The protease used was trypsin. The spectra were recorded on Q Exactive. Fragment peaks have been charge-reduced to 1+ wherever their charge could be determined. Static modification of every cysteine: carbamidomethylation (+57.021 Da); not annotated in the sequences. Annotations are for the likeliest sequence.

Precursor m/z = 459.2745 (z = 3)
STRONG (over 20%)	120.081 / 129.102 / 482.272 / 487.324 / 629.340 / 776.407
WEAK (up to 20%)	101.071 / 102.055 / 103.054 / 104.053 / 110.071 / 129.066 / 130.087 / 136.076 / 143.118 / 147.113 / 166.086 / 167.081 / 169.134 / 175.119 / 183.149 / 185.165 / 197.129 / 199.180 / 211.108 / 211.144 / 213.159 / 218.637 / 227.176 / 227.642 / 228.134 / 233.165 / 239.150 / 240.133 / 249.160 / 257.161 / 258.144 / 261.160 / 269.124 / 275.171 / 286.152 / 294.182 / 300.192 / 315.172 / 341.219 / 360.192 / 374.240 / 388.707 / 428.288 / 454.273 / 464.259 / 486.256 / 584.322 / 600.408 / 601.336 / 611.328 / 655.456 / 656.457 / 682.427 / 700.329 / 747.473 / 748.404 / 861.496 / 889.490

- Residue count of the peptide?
  Its length is 11 residues.

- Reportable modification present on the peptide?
  Negative.

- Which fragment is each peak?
  y1 +K	147.11
y2 +Q	275.17
y3 +V	374.24
y4 +L	487.32
y5 +L	600.41
y6 +F	747.47
b2 +ER	286.15
b4 +PV	482.27
b5 +F	629.34
b5^2	315.17
b6 +F	776.41
b6^2	388.71
b7 +L	889.49
y1-H2O	129.10
y1-NH3	130.09
y2-H2O	257.16
y2-NH3	258.14
b2-NH3	269.12
b4-H2O	464.26
b5-H2O	611.33
a1	102.06
a4	454.27
a7	861.50
int(PV-CO)	169.13
int(LV-CO)	185.17
int(PV)	197.13
int(LL-CO)	199.18
int(LV)	213.16
int(LL)	227.18
int(VQ)	228.13
int(FL-CO)	233.17
int(FL)	261.16
int(LVQ)	341.22
imm Q	101.07
imm F	120.08

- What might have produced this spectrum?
  ERPVFFLLVQK
ID confidence: almost certain, 99%